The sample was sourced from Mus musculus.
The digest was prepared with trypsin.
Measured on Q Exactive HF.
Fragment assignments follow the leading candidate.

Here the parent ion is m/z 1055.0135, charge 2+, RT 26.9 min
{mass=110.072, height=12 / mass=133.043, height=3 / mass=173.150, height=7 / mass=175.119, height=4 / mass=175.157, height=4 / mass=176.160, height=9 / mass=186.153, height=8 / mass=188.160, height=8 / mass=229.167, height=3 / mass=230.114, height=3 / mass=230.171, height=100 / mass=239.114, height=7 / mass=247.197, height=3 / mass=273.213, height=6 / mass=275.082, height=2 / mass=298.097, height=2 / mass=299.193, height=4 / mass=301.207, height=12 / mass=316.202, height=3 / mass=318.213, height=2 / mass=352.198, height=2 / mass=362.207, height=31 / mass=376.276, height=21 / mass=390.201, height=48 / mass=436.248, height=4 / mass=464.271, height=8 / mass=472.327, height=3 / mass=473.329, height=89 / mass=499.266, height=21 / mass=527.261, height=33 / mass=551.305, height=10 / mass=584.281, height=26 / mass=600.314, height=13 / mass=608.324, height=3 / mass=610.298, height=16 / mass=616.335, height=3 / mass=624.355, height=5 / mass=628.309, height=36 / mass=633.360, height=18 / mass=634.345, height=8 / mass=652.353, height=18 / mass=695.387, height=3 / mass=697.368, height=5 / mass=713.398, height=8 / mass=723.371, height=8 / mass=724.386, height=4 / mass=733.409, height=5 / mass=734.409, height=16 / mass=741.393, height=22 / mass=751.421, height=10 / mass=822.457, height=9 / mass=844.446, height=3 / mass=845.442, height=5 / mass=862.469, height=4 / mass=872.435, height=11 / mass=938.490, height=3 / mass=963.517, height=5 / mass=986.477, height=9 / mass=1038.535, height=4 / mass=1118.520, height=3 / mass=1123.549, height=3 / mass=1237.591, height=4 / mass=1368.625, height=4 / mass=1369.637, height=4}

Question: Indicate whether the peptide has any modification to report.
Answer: Yes, the peptide carries a TMT 6/10/11-plex tag on the N-terminus, carbamidomethylation on C1, carbamidomethylation on C7, carbamidomethylation on C11 and a TMT 6/10/11-plex tag on K13.

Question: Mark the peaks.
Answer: 376.276 is y1, 473.329 is y2, 633.360 is y3, 734.409 is y4, 862.469 is y5, 963.517 is y6, 1123.549 is y7, 1237.591 is y8, 1368.625 is y9, 390.201 is b1, 527.261 is b2, 628.309 is b3, 741.393 is b4, 872.435 is b5, 986.477 is b6, 616.335 is y3-NH3, 845.442 is y5-NH3, 610.298 is b3-H2O, 362.207 is a1, 499.266 is a2, 600.314 is a3, 713.398 is a4, 230.114 is int. TQ, 239.114 is int. HT, 275.082 is int. NC[+57.0215], 352.198 is int. HTI, 110.072 is imm. H, 133.043 is imm. C(cam), 230.171 is intact tag, 1369.637 is y9 isotope

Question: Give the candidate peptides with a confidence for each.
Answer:
#1 [+229.1629]-C[+57.0215]HTIMNC[+57.0215]TQTC[+57.0215]PK[+229.1629] - 99%

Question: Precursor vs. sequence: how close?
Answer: We calculate m/z 1055.0093, so the error is +4.0 ppm.

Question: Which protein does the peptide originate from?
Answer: Succinate dehydrogenase [ubiquinone] iron-sulfur subunit, mitochondrial (Sdhb, Q9CQA3), residues 245 to 257.

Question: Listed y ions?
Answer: y1, y2, y3, y4, y5, y6, y7, y8 and y9.

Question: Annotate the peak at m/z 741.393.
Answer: It is b4 at m/z 741.393: the first 4 residues (CHTI), charge 1+.